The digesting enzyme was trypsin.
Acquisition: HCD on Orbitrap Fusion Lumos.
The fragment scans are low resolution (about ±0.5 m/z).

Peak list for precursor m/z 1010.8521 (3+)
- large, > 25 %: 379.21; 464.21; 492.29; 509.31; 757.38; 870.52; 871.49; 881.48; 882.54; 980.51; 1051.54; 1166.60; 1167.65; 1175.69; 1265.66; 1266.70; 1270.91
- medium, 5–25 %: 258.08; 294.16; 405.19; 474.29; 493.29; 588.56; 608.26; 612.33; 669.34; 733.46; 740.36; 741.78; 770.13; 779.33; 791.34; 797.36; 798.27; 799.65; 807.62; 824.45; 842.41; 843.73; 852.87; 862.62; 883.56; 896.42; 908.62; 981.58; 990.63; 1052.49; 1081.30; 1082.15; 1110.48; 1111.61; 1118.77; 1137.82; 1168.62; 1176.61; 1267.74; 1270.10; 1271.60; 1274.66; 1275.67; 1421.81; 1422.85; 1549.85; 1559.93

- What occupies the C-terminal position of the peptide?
  That is lysine (K).

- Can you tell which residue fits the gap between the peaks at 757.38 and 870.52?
  Taking the difference yields 113.14, in agreement with leucine or isoleucine (L/I), residue mass 113.08.

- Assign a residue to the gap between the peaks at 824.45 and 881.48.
  Taking the difference yields 57.03, in agreement with glycine (G), residue mass 57.02.

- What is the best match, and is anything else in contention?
  SGLYAPPALPSGLGAEGAGVVDAVGSEVSQFK
Chance of being right: 0.99

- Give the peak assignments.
  m/z 258.08: b3
m/z 294.16: y2
m/z 379.21: b8++
m/z 474.29: b5-H2O
m/z 492.29: b5
m/z 493.29: b5 13C
m/z 509.31: y4
m/z 608.26: y5
m/z 757.38: b8
m/z 770.13: b17++
m/z 824.45: y7
m/z 870.52: b9
m/z 871.49: b9 13C
m/z 881.48: y8
m/z 882.54: y8 13C
m/z 980.51: y9
m/z 981.58: y9 13C
m/z 990.63: b22++
m/z 1051.54: y10
m/z 1052.49: y10 13C
m/z 1081.30: y23++
m/z 1111.61: b12
m/z 1137.82: y24++
m/z 1166.60: y11
m/z 1167.65: y11 13C
m/z 1265.66: y12
m/z 1266.70: y12 13C
m/z 1270.10: y27++
m/z 1421.81: y14
m/z 1422.85: y14 13C
m/z 1549.85: y16